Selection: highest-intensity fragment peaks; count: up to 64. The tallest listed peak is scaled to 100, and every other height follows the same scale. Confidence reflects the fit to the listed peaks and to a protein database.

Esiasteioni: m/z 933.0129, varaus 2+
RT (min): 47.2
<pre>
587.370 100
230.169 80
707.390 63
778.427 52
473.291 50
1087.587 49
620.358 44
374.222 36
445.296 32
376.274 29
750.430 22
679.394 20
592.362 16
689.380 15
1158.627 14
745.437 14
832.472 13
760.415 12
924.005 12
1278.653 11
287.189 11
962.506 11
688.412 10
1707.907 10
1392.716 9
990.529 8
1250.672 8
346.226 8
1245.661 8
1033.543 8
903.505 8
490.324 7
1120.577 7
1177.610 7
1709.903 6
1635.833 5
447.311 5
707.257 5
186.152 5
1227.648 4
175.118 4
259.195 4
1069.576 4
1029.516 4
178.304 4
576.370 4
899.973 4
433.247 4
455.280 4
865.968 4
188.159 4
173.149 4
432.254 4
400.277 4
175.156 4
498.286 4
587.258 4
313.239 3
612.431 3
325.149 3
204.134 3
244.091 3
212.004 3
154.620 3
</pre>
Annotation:
- y1 +K(+229.16), 376.274
- y2 +N, 490.324
- y3 +P, 587.370
- y4 +T, 688.412
- y5 +G, 745.437
- y6 +S, 832.472
- y7 +A, 903.505
- y8 +S, 990.529
- y9 +P, 1087.587
- y10 +A, 1158.627
- y11 +S, 1245.661
- y12 +F, 1392.716
- b1 +(+229.16)-G, 287.189
- b2 +S, 374.222
- b3 +V, 473.291
- b4 +F, 620.358
- b5 +S, 707.390
- b6 +A, 778.427
- b8 +PS, 962.506
- b9 +A, 1033.543
- b10 +S, 1120.577
- b11 +G, 1177.610
- b12 +T, 1278.653
- y9-H2O, 1069.576
- y11-H2O, 1227.648
- b3-H2O, 455.280
- b5-H2O, 689.380
- b6-H2O, 760.415
- a1, 259.195
- a2, 346.226
- a3, 445.296
- a4, 592.362
- a5, 679.394
- a6, 750.430
- prec-H2O^2, 924.005
- intact tag, 230.169
Shortlist:
1) (+229.16)-GSVFSAPSASGTPNK(+229.16) (high, 99%)
PTMs: a TMT 6/10/11-plex tag on the N-terminus and a TMT 6/10/11-plex tag on K15
Formula: C76[13C]8H135N19[15N]2O26
Calculated monoisotopic mass: 1864.0096 Da
Mass error: +0.9 ppm
Cleavages seen: 14 of 14
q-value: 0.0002
Protein's organism: Mus musculus
Measured neutral mass: 1864.011 Da
Stretches of unproven order: none

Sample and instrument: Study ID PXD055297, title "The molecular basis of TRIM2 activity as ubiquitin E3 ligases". Species in the dataset: Homo sapiens and Mus musculus. The sample: method: TMT isobaric labelling, high pH reversed-phase fractionation, nanoLC-MS/MS DDA; fraction: fraction 3. Digestion of the proteins employed trypsin. Fragmentation was carried out by HCD.